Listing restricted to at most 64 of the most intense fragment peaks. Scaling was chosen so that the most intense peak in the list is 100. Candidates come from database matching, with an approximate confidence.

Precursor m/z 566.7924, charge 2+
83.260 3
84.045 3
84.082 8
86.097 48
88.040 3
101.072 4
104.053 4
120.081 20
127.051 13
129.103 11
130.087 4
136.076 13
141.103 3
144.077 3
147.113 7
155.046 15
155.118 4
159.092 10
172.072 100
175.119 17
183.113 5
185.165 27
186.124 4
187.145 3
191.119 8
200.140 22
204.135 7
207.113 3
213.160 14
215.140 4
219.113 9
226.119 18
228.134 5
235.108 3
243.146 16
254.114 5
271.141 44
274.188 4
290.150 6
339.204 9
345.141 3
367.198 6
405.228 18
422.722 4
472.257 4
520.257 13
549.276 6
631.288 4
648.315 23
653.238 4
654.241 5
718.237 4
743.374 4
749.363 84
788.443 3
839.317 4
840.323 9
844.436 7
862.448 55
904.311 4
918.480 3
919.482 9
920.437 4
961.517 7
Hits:
1) GNVLTQDMVR (secure, 99%)
Molecular formula: C46H81N15O16S; Monoisotopic mass: 1131.5706 Da; Intensity explained: 68%; Bond coverage: 8 of 9; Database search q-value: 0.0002; Observed mass: 1131.570 Da
Explained peaks: 175.119 y1 | 274.188 y2 | 405.228 y3 | 520.257 y4 | 648.315 y5 | 749.363 y6 | 862.448 y7 | 961.517 y8 | 172.072 b2 | 271.141 b3 | 631.288 y5-NH3 | 844.436 y7-H2O | 422.722 y7-H2O++ | 472.257 y8-H2O++ | 155.046 b2-NH3 | 254.114 b3-NH3 | 367.198 b4-NH3 | 144.077 a2 | 243.146 a3 | 185.165 int(VL-CO) | 187.145 int(LT-CO) | 213.160 int(VL) | 215.140 int(LT) | 345.141 int(TQD) | 84.045 imm. Q-NH3 | 86.097 imm. L/I | 88.040 imm. D | 101.072 imm. Q | 104.053 imm. M

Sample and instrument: Sample origin: Segatella baroniae B14. Recorded for this sample: strain: B14; material: cells; medium: M2-B. The proteins underwent trypsin digestion. How were the spectra acquired? On Q Exactive HF, using HCD.